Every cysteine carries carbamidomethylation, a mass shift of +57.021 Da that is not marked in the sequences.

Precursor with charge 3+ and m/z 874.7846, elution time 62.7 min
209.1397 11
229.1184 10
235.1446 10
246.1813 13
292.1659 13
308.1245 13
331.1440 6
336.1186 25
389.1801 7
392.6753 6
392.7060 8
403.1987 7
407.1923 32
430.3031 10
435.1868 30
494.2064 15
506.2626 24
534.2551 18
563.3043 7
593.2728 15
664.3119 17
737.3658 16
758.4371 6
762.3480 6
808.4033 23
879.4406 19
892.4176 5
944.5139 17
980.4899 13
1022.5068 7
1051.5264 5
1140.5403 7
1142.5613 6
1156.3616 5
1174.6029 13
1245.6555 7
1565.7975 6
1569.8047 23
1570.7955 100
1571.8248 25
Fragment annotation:
246.18,y2
430.30,y4
758.44,y7
944.51,y8
1174.60,y10
1245.66,y11
1569.80,y14
435.19,b4
534.26,b5
407.19,a4
506.26,a5
336.12,int. N[+0.9840]GY
Suggested sequence: VN[+0.9840]GYVVEYKPLNATEWEQAAIVK, 85%
Precursor error: -2.2 ppm
Explained intensity: 36%
Cleavages seen: 9 of 22
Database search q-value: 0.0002
Measured neutral mass: 2621.332 Da
Stretches of unproven order: V1-Y4, V6-K9, P10-N12, T14-E15, E17-A19, A20-I21, V22-K23

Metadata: Species: Schistosoma mansoni. Sample conditions: material: esophageal fragment; time: adult, 45 days after mouse infection. Protease used: trypsin.